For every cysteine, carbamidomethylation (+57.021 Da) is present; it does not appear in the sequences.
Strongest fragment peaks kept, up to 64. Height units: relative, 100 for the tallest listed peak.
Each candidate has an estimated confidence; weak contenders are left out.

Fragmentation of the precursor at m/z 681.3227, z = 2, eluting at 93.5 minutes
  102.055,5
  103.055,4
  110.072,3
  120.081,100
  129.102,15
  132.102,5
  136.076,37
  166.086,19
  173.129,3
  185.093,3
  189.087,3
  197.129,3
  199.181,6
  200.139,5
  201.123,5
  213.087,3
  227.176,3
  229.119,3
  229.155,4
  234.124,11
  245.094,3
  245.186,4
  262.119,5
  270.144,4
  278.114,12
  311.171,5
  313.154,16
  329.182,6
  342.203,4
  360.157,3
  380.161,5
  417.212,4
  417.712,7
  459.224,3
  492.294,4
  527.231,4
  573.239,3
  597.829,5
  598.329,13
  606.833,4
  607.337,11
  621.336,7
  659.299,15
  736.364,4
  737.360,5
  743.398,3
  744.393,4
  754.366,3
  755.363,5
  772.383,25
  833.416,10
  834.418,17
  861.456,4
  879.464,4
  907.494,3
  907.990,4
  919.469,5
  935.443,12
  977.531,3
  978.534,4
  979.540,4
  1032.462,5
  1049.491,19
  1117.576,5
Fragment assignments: 120.081 -> imm F, 136.076 -> imm Y, 772.383 -> b7, 166.086 -> y1, 1049.491 -> b9, 313.154 -> y2, 659.299 -> b6, 935.443 -> b8, 278.114 -> int YN, 234.124 -> int NF-CO, 1032.462 -> b9-NH3, 262.119 -> int NF, 755.363 -> b7-NH3, 200.139 -> b2, 201.123 -> int DI-CO, 102.055 -> imm E, 744.393 -> a7, 459.224 -> b8-H2O++, 754.366 -> b7-H2O, 229.119 -> int DI, 573.239 -> y4-NH3
Potential peptides:
1. KATENDIYNFF: high, 98%
Modified residues: none
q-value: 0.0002
Organism: Homo sapiens
Observed mass: 1360.631 Da
Stretches of unproven order: K1-A2, T3-D6

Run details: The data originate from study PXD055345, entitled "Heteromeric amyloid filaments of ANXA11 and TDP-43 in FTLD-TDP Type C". Sample species: Homo sapiens. Recorded for this sample: material: prefrontal cortex, sarkosyl-insoluble filament extract; clinical group: FTLD-TDP type C; extract: sarkosyl-insoluble, chymotrypsin digest; fraction: 3. The protease used was chymotrypsin. Spectra were acquired by HCD fragmentation; the instrument was Q Exactive Plus.